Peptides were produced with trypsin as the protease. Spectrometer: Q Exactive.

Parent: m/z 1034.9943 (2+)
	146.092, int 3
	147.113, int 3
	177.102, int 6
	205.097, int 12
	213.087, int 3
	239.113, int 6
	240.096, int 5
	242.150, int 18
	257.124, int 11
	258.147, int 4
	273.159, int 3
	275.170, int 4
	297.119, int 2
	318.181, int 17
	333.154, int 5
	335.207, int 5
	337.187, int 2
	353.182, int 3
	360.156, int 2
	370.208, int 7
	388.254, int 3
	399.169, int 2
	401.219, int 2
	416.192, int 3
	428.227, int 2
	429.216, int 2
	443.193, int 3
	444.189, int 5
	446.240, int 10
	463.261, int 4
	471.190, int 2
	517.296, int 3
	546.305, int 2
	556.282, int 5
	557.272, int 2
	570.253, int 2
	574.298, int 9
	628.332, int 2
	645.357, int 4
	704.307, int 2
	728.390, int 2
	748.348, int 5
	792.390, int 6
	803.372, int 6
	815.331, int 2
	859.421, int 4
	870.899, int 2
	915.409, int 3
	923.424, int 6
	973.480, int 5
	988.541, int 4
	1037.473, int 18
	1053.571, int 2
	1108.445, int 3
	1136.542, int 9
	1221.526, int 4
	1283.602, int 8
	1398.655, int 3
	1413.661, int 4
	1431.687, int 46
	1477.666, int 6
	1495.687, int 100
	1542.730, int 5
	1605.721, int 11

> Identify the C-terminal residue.
That is lysine (K).

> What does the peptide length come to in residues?
17 amino acid residues.

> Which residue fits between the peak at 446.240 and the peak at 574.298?
The two peaks differ by 128.058; this matches glutamine (Q), residue mass 128.059.

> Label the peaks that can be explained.
* 147.11 = y_1 +K
* 275.17 = y_2 +Q
* 388.25 = y_3 +I
* 517.30 = y_4 +E
* 645.36 = y_5 +Q
* 792.39 = y_6 +M[Oxidation]
* 923.42 = y_7 +M
* 1037.47 = y_8 +N
* 1136.54 = y_9 +V
* 1283.60 = y_10 +F
* 1495.69 = y_12 +PD
* 748.35 = y_12²⁺
* 205.10 = b_2 +GF
* 318.18 = b_3 +L
* 446.24 = b_4 +Q
* 574.30 = b_5 +Q
* 258.15 = y_2-NH3
* 628.33 = y_5-NH3
* 728.39 = y_6-CH4SO
* 973.48 = y_8-CH4SO
* 1431.69 = y_12-CH4SO
* 1477.67 = y_12-H2O
* 803.37 = y_13-H2O²⁺
* 428.23 = b_4-H2O
* 429.22 = b_4-NH3
* 556.28 = b_5-H2O
* 557.27 = b_5-NH3
* 177.10 = a_2
* 546.31 = a_5
* 213.09 = int PD
* 242.15 = int LQ
* 257.12 = int QQ
* 360.16 = int PDF
* 370.21 = int LQQ
* 704.31 = int PDFVNM

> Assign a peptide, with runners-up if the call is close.
GFLQQPDFVNMM[Oxidation]QEIQK
Confidence: 0.98

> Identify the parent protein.
Hsp70-Hsp90 organizing protein 1 (HOP1, Q9LNB6), residues 148 to 164 (shared; other genes: 1).

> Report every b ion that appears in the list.
b2, b3, b4 and b5.

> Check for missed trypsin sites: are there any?
Missed cleavages: none.

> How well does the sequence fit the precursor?
Calc. m/z 1034.9952, error -0.8 ppm.